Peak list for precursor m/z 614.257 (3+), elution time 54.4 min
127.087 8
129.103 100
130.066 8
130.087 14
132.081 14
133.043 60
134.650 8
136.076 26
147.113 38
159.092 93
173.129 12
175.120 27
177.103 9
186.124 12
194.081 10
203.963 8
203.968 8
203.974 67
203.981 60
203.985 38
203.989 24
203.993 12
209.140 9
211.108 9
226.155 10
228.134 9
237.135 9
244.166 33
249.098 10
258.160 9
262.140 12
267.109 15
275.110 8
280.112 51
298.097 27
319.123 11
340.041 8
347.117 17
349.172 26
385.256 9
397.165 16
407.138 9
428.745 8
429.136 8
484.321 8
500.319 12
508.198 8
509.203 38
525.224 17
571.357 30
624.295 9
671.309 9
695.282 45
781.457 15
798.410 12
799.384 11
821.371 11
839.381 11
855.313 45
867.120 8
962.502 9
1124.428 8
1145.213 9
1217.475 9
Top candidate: VQC[Carbamidomethyl]HVASGFC[Carbamidomethyl]WC[Carbamidomethyl]SDK 0.99
PTMs: carbamidomethylation on C3, carbamidomethylation on C10 and carbamidomethylation on C12; Intensity explained: 44%; Bond coverage: 10 of 14; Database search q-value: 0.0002
Fragment annotation: y1-H2O (129.103) | imm W (159.092) | imm C(cam) (133.043) | y6 (855.313) | y5 (695.282) | y1 (147.113) | y4 (509.203) | y3 (349.172) | b4 (525.224) | int(C[Carbamidomethyl]HV) (397.165) | y1-NH3 (130.087) | y2 (262.140) | b8 (839.381) | b8-H2O (821.371) | b2-NH3 (211.108) | y10 (1217.475) | b2 (228.134) | b5 (624.295) | b4-NH3 (508.198)

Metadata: The digest was prepared with trypsin. Mass spectrometer: Q Exactive.